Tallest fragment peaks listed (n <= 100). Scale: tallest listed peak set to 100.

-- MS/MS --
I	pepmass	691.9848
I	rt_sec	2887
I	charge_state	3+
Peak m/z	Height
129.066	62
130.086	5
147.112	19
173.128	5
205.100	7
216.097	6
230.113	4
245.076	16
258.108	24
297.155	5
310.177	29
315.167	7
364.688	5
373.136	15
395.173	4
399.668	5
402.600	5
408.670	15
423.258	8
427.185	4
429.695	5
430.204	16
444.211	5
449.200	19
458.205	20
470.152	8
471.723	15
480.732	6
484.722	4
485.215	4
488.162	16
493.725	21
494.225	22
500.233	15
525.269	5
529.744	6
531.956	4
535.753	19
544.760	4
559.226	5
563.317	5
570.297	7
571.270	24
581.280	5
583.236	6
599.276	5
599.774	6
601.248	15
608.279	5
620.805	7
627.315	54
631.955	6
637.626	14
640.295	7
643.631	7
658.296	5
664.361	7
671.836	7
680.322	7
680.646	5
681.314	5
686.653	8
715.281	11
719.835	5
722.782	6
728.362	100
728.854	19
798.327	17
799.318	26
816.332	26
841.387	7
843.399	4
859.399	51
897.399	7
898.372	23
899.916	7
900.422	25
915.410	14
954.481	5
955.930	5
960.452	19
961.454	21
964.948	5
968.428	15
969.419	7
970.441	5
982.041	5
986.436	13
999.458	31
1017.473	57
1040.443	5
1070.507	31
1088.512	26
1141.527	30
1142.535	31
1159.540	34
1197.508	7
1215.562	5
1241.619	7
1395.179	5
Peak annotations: y1 at 147.112; y2 at 310.177; y3 at 423.258; y4 at 570.297; y5 at 627.315; y6 at 728.362; y6^2 at 364.688; y7 at 859.399; y7^2 at 430.204; y8 at 960.452; y8^2 at 480.732; y9 at 1017.473; y10 at 1088.512; y10^2 at 544.760; y11 at 1159.540; b2 at 129.066; b3 at 258.108; b4 at 373.136; b5 at 488.162; b6 at 601.248; b7 at 715.281; b8 at 816.332; b9 at 915.410; b10 at 986.436; b13 at 1215.562; y1-NH3 at 130.086; y5-CH4SO at 563.317; y6-CH4SO at 664.361; y7-H2O at 841.387; y8-H2O^2 at 471.723; y9-H2O at 999.458; y9-H2O^2 at 500.233; y10-H2O at 1070.507; y10-H2O^2 at 535.753; y11-H2O at 1141.527; y11-NH3 at 1142.535; y11-H2O^2 at 571.270; y12-H2O^2 at 620.805; y14-NH3^2 at 728.854; y17-H2O^2 at 899.916; y17-NH3^2 at 900.422; y18-NH3^2 at 964.948; b5-H2O at 470.152; b6-H2O at 583.236; b8-H2O at 798.327; b8-NH3 at 799.318; b9-H2O at 897.399; b9-NH3 at 898.372; b10-H2O at 968.428; b10-NH3 at 969.419; b11-NH3 at 1040.443; a3 at 230.113; NT internal at 216.097; ED internal at 245.076; NTV-H2O internal at 297.155; NTV internal at 315.167; DLNT internal at 444.211; y8 isotope at 961.454
Leading candidate: GAEDDLNTVAAGTMTGM[Oxidation]LYK
Match probability: 0.99
Calculated monoisotopic mass: 2072.9395 Da | Observed mass: 2072.933 Da | Residues the ladder does not order: G1-A2

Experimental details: The origin of the sample is Homo sapiens. The digesting enzyme was trypsin. For these spectra the fragmentation method was HCD.